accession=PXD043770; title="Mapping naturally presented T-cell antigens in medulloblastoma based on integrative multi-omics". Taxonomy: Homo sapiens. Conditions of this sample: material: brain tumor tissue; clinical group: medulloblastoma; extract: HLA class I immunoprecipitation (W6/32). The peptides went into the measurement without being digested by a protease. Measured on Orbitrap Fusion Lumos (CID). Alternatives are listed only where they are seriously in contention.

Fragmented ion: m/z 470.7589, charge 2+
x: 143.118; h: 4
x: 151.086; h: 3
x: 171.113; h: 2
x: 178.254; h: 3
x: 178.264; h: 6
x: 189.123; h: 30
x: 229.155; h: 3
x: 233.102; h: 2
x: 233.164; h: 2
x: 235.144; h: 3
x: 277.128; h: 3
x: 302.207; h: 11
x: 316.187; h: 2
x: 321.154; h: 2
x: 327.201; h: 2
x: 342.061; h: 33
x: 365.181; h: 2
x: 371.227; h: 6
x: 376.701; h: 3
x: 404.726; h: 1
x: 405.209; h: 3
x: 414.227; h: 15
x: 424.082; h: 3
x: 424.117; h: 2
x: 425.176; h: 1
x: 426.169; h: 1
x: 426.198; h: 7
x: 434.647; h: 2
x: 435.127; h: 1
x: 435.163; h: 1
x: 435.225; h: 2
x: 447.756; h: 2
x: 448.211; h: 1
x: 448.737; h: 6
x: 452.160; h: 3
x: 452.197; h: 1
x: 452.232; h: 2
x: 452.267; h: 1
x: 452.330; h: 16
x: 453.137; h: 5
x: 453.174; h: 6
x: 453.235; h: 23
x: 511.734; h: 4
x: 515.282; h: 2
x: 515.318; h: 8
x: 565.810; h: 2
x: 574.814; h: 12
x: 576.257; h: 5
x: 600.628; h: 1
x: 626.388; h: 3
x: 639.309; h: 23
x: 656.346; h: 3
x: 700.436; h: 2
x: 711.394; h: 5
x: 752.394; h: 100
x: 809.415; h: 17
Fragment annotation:
171.11	y2-H2O
189.12	y2
302.21	y3
327.20	internal NVI
376.70	b7²⁺
405.21	b8²⁺
426.20	b4
515.32	y5
626.39	y6-NH3
639.31	b6
700.44	y7
752.39	b7
809.42	b8
Candidate: [-17.0265]-QEGKNVIGL
Confidence: 99%
Mods: cyclisation to pyroglutamate on the N-terminus
Theoretical neutral mass: 939.5025 Da
Matched intensity: 51%
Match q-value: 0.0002
From protein: Transgelin-2 (TAGLN2, P37802)